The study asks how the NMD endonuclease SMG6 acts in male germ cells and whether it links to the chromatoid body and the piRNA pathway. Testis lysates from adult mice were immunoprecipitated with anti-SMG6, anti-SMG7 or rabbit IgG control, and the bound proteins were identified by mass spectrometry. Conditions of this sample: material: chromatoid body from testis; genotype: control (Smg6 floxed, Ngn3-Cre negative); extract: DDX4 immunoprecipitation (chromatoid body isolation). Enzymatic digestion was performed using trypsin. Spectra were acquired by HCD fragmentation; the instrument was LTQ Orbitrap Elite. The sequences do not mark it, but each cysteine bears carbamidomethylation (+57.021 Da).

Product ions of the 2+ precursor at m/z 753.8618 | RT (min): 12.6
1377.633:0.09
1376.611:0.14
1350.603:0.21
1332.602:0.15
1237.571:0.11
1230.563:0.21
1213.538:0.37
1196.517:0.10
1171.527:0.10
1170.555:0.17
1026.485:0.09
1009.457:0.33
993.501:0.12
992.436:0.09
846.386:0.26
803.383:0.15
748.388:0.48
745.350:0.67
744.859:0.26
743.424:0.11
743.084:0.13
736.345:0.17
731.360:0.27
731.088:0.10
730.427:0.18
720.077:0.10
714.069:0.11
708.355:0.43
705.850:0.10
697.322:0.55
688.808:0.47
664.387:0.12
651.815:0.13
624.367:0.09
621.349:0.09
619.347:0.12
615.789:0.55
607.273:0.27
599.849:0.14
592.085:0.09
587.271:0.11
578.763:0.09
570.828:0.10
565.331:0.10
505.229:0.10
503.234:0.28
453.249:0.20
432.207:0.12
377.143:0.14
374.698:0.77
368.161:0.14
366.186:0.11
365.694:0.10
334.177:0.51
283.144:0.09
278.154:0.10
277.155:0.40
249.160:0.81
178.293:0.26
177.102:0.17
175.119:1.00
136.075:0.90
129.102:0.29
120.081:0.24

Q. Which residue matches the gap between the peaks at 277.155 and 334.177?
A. Delta = 57.022; match: glycine (G) (residue mass 57.021).

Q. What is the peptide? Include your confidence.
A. IYGFYDECKRR [99%]

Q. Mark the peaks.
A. y1 175.119; y4 619.347; y5 748.388; y5++ 374.698; y6++ 432.207; y7 1026.485; y8++ 587.271; y9 1230.563; y9++ 615.789; y10++ 697.322; b2 277.155; b3 334.177; b10 1332.602; y5-NH3 731.360; y5-H2O++ 365.694; y5-NH3++ 366.186; y6-NH3 846.386; y7-NH3 1009.457; y7-NH3++ 505.229; y8-NH3++ 578.763; y9-NH3 1213.538; y9-NH3++ 607.273; y10-NH3 1376.611; y10-NH3++ 688.808; a2 249.160; prec-H2O++ 744.859; prec-NH3++ 745.350; internal YGF 368.161; F immonium 120.081; Y immonium 136.075